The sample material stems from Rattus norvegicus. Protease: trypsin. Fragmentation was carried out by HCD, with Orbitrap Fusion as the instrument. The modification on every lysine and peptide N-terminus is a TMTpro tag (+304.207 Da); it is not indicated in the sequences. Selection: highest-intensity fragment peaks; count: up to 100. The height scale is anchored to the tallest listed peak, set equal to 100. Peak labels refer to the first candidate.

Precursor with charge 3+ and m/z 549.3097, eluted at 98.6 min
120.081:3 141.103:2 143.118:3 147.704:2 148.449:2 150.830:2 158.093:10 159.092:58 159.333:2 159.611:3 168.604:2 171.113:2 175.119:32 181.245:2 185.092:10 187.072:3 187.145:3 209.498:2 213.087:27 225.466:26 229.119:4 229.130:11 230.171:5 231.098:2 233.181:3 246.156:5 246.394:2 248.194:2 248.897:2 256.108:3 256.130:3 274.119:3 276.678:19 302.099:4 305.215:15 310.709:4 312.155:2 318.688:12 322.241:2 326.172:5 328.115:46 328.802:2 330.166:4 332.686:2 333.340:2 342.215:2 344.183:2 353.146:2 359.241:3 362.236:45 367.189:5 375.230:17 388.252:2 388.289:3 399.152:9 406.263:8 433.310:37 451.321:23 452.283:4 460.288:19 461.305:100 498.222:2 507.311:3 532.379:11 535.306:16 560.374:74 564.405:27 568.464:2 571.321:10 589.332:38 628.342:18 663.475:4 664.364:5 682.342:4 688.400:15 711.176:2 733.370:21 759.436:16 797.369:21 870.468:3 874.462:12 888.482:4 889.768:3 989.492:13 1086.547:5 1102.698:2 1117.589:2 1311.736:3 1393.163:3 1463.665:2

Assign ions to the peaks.
175.12 y1 +R; 246.16 y2 +A; 359.24 y3 +L; 460.29 y4 +T; 589.33 y5 +E; 688.40 y6 +V; 759.44 y7 +A; 874.46 y8 +D; 989.49 y9 +D; 1086.55 y10 +P; 362.24 b1 +G; 461.31 b2 +V; 560.37 b3 +V; 158.09 y1-NH3; 229.13 y2-NH3; 342.22 y3-NH3; 571.32 y5-H2O; 433.31 a2; 532.38 a3; 143.12 internal AV-CO; 171.11 internal AV; 185.09 internal PD-CO; 187.07 internal DA; 213.09 internal PD; 229.12 internal VE; 231.10 internal ET; 302.10 internal DDA; 312.16 internal VPD; 326.17 internal ETL-H2O; 328.12 internal PDD; 330.17 internal VET; 344.18 internal ETL; 399.15 internal PDDA; 498.22 internal PDDAV; 305.22 whole tag

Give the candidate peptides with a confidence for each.
GVVPDDAVETLAR
Probability correct: 99%

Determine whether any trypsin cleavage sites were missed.
Zero missed sites.